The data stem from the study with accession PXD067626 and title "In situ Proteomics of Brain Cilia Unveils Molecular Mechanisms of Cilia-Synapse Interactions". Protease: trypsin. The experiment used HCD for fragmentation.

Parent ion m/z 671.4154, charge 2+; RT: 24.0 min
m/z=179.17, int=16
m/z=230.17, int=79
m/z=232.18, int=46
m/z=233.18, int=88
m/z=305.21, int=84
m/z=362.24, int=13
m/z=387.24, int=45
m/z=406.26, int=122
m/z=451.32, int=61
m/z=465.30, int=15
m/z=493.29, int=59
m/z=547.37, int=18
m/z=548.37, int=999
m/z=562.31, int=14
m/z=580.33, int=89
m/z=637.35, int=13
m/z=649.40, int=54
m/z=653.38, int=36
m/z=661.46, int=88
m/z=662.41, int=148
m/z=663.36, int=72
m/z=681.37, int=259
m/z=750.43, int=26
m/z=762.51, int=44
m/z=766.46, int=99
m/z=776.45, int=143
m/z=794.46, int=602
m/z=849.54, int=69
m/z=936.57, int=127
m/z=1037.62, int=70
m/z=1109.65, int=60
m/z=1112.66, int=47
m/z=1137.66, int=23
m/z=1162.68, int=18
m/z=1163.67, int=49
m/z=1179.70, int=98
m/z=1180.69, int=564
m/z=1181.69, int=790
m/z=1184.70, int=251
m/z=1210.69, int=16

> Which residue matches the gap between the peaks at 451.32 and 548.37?
Gap: 97.05 | Match: proline (P) | Residue mass: 97.05

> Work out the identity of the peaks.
[(451.32, "y1 +K(tmtpro)"), (548.37, "y2 +P"), (661.46, "y3 +L"), (762.51, "y4 +T"), (849.54, "y5 +S"), (936.57, "y6 +S"), (406.26, "b1 +(tmtpro)-T"), (493.29, "b2 +S"), (580.33, "b3 +S"), (681.37, "b4 +T"), (794.46, "b5 +L"), (562.31, "b3-18"), (663.36, "b4-18"), (776.45, "b5-18"), (465.30, "a2"), (653.38, "a4"), (766.46, "a5"), (662.41, "parent-18^2"), (305.21, "tag ion")]

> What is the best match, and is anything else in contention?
{"(tmtpro)-TSSTLPK(tmtpro)": 0.98}

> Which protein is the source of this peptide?
Cytoskeleton-associated protein 5 (Ckap5, A2AGT5), residues 428 to 434; number of other genes with the same peptide: 1.

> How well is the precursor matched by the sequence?
Since the calculated m/z is 671.4153, the error works out to +0.1 ppm.

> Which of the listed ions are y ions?
y1, y2, y3, y4, y5 and y6.

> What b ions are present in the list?
b1, b2, b3, b4 and b5.